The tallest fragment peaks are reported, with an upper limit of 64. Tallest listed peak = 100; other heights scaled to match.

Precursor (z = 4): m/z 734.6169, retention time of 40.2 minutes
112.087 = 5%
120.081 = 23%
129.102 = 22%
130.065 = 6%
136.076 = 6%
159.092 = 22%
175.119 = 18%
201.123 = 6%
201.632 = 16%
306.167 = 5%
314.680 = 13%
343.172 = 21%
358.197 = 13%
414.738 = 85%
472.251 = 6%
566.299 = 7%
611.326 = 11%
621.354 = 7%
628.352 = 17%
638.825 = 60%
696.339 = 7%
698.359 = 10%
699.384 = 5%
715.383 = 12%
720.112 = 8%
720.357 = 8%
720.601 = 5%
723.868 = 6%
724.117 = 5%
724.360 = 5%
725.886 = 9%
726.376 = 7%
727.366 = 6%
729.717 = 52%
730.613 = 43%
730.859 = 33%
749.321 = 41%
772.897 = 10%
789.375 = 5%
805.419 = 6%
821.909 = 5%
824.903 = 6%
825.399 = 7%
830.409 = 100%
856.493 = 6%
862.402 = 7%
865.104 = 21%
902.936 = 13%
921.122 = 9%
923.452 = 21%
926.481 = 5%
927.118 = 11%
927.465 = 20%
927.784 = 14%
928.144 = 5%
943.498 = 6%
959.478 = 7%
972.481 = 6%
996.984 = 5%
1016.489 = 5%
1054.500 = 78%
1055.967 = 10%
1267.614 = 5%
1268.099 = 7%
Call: RADYQDLIRGVAGEDWFDISPEARR
Estimated confidence: 0.99
Next best: none found
Calculated mass: 2934.4373 Da
Explained intensity: 73%
Cleavages seen: 15 of 24
Source protein: Lysine--tRNA ligase (lysS, B2UQ97)
Measured neutral mass: 2934.438 Da
Fragment matches:
112.087 = 5% = imm R-NH3
120.081 = 23% = imm F
129.102 = 22% = ?
130.065 = 6% = ?
136.076 = 6% = imm Y
159.092 = 22% = imm W
175.119 = 18% = y1
201.123 = 6% = internal-IS
201.632 = 16% = y3++
306.167 = 5% = y5-NH3++
314.680 = 13% = y5++
343.172 = 21% = b3
358.197 = 13% = y6++
414.738 = 85% = y7++
472.251 = 6% = y8++
566.299 = 7% = b9++
611.326 = 11% = y5-NH3
621.354 = 7% = ?
628.352 = 17% = y5
638.825 = 60% = y10++
696.339 = 7% = y11++
698.359 = 10% = y6-NH3
699.384 = 5% = ?
715.383 = 12% = y6
720.112 = 8% = ?
720.357 = 8% = ?
720.601 = 5% = ?
723.868 = 6% = ?
724.117 = 5% = ?
724.360 = 5% = ?
725.886 = 9% = ?
726.376 = 7% = ?
727.366 = 6% = ?
729.717 = 52% = y19+++
730.613 = 43% = ?
730.859 = 33% = ?
749.321 = 41% = b6
772.897 = 10% = b14++
789.375 = 5% = y13++
805.419 = 6% = ?
821.909 = 5% = ?
824.903 = 6% = ?
825.399 = 7% = ?
830.409 = 100% = b15++
856.493 = 6% = ?
862.402 = 7% = b7
865.104 = 21% = y22+++
902.936 = 13% = y16++
921.122 = 9% = b24+++
923.452 = 21% = b16++
926.481 = 5% = ?
927.118 = 11% = y24+++
927.465 = 20% = ?
927.784 = 14% = ?
928.144 = 5% = ?
943.498 = 6% = y8
959.478 = 7% = ?
972.481 = 6% = y17-NH3++
996.984 = 5% = b17++
1016.489 = 5% = ?
1054.500 = 78% = b18++
1055.967 = 10% = ?
1267.614 = 5% = b22++
1268.099 = 7% = ?

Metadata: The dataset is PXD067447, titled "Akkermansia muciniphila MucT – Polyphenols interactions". The material is from Akkermansia muciniphila ATCC BAA-835. Conditions of this sample: strain: MucT (ATCC BAA-835); material: cells; medium: basal medium; treatment: vehicle control; time: 21 h. Digestion was done with trypsin. The instrument was Orbitrap Exploris 480, and the fragmentation method was HCD.